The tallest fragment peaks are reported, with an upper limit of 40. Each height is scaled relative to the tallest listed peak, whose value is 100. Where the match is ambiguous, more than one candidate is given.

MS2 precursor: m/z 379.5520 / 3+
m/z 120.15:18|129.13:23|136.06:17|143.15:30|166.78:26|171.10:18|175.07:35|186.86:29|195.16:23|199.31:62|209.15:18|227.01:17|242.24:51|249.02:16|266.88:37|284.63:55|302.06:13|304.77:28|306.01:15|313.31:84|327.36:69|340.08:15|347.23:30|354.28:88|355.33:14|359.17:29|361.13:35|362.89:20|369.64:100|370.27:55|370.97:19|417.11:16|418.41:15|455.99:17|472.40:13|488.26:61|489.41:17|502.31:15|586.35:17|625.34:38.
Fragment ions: 175.07 = y1, 199.31 = a2, 209.15 = b2-H2O or y5(3+), 242.24 = y6(3+), 313.31 = y5(2+), 359.17 = y3, 362.89 = y6(2+), 455.99 = y8(2+), 488.26 = y4, 489.41 = y4 M+1, 625.34 = y5
Peptide candidates:
  LLGEVHEAIR (prob. 0.99)
Modifications: none; Chemical formula: C50H85N15O15; Calculated mass: 1135.6350 Da; Mass error: -0.7 ppm; Intensity explained: 33%; Bond coverage: 6 of 9; Protein match: MucR family transcriptional regulator (BK022_13620, A0A1S1P548); Taxon: Methylorubrum extorquens; Stretches of unproven order: G3-E4, A8-I9

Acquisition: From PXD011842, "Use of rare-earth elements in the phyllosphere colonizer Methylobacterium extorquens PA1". Species of origin: Methylorubrum extorquens PA1. Sample details: strain: PA1; material: bacterial cells; setting: in planta (Arabidopsis thaliana phyllosphere). Enzyme used for proteolysis: trypsin. The spectra come from Orbitrap Fusion, and fragmentation was by HCD. Fragment masses are of low resolution, good to about 0.5 m/z.